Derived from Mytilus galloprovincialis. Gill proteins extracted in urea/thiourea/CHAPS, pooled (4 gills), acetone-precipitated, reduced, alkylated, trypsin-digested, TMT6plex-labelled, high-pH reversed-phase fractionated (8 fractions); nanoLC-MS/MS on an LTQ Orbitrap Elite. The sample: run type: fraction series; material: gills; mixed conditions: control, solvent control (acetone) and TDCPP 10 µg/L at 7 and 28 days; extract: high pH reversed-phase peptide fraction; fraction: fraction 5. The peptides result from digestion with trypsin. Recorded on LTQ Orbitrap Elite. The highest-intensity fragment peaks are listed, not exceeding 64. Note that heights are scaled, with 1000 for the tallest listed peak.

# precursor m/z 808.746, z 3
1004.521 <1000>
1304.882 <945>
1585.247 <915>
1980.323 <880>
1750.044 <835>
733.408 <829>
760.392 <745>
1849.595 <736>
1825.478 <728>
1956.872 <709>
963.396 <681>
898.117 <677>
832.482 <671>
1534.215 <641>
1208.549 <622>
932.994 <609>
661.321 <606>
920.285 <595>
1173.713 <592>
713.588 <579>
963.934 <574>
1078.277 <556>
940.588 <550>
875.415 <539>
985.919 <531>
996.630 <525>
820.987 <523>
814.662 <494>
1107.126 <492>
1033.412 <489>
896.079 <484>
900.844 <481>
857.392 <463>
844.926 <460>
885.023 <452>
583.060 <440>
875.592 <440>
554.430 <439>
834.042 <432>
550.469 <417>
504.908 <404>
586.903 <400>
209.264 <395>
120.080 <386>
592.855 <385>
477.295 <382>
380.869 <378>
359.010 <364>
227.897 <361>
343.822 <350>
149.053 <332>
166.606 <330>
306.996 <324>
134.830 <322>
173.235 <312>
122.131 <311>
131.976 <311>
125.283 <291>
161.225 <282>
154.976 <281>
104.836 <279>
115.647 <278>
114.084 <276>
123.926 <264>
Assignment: [+229.1629]-ELNFVGDVIDAFDVGSDQVR
Estimated confidence: highly likely
Modifications: a TMT 6/10/11-plex tag on the N-terminus | Formula: C104[13C]4H167N26[15N]O36 | Share of listed intensity explained: 17% | Bond coverage: 7 of 19 | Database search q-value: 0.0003 | Protein match: VWFA domain-containing protein (MGAL_10B003084, A0A8B6ELM7) | Species: Mytilus galloprovincialis | Observed mass: 2423.216 Da
Peaks accounted for: y6 at 661.32, y7 at 760.39, y8 at 875.42, y11 at 1208.55, b4 at 733.41, b5 at 832.48, b7 at 1004.52, imm. F at 120.08